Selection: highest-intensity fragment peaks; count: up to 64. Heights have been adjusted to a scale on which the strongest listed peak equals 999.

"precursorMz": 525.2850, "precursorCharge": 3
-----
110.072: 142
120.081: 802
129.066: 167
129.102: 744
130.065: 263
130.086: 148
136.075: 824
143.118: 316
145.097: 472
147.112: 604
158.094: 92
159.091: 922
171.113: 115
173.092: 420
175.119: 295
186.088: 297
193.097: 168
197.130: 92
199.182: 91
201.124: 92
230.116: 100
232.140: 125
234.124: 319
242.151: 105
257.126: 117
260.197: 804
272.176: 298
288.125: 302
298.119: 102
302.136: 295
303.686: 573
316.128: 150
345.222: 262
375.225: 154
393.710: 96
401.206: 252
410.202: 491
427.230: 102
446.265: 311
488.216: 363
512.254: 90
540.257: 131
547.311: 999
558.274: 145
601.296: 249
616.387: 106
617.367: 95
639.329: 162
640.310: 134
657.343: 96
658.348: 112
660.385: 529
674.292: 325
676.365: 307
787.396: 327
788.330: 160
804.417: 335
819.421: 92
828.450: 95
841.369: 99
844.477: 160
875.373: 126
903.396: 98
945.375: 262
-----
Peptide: QQIGMVLQETWLK (confidence 99%)
PTMs: none; Elemental formula: C71H116N18O20S; Precursor error: -0.1 ppm; Share of listed intensity explained: 33%; Protein match: ABC transporter ATP-binding protein (IGS65_002855, A0AAX1K3S8); Location: 415-427; Taxon: Streptococcus mutans; Order taken from the database: I3-G4, E9-W11
Assignments: 129.10 y1-18, 130.09 y1-17, 147.11 y1, 159.09 imm(W), 257.13 b2, 260.20 y2, 393.71 y6-18(2+), 410.20 b4-17, 427.23 b4, 540.26 b5-18, 558.27 b5, 639.33 b6-18, 640.31 b6-17, 657.34 b6, 658.35 y5-18, 676.37 y5, 787.40 y6-17, 804.42 y6
Probable second peptide in the scan: TAEWIEGQITADLK, charge 3, m/z 525.61; its peaks: 173.09 b2, 302.14 b3, 375.23 y3, 488.22 b4, 547.31 y5, 601.30 b5

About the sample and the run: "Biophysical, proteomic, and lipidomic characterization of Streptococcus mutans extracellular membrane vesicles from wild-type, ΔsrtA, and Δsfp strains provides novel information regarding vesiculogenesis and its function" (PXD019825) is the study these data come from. The material is from Streptococcus mutans serotype C. Sample conditions: material: cytoplasmic membrane; medium: Terleckyj defined medium; genotype: wild type. Peptides were produced with trypsin as the protease. These spectra were measured on Q Exactive HF.